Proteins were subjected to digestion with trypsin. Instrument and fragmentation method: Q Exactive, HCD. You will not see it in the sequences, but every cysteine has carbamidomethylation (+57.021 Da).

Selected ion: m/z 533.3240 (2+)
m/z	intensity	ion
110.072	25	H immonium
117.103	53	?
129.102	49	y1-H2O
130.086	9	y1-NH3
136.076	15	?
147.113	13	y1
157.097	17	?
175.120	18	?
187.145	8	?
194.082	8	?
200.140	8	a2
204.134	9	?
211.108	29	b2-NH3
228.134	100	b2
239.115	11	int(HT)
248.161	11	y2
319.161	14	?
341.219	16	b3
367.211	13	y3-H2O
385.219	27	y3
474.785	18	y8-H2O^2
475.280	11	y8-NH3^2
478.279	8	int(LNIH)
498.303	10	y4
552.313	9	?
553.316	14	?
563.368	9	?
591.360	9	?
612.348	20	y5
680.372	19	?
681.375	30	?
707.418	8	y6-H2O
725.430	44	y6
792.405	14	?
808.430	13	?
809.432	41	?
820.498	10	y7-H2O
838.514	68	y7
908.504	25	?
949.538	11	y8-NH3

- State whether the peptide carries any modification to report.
  No reportable modification.

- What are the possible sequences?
  VQILNIHTK (confidence 99%)